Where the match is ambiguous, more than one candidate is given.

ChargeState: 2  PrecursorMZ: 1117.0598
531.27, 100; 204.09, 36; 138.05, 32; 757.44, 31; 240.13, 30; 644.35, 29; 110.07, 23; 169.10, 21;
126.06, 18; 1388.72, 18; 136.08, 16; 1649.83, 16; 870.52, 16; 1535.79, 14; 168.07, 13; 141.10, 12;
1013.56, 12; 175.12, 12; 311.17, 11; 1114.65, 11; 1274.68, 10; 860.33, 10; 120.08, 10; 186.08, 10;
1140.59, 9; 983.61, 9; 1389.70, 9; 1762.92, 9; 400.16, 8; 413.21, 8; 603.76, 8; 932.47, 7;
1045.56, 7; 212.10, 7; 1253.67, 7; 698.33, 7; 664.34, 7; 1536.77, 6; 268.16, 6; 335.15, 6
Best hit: APAAC(cam)LNFNC(cam)MLILLPVC(cam)R - high, 99%
Modified residues: carbamidomethylation on C5, carbamidomethylation on C10 and carbamidomethylation on C18; Theoretical neutral mass: 2232.1040 Da; Bond coverage: 16 of 18; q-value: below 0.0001; Protein: NADPH oxidase 2 (CYBB, P04839); Position in protein: 55-73; Order not fixed by the main ion series: A1-P2, P16-V17
Matched peaks: 531.27 y4, 757.44 y6, 240.13 b3, 644.35 y5, 169.10 b2, 1388.72 y11, 1649.83 y13, 870.52 y7, 1535.79 y12, 141.10 a2, 175.12 y1, 311.17 b4, 1114.65 y9, 1274.68 y10, 120.08 F immonium, 983.61 y8, 1762.92 y14, 400.16 PAAC(cam) internal, 698.33 b7, 335.15 y2

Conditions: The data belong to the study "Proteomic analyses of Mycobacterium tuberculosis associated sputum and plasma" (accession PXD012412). Species in the dataset: Mycobacterium tuberculosis and Homo sapiens. Experimental condition: extract: FASP tryptic digest. Digestion protease: trypsin. Mass spectrometer: Q Exactive. Fragmentation method: HCD.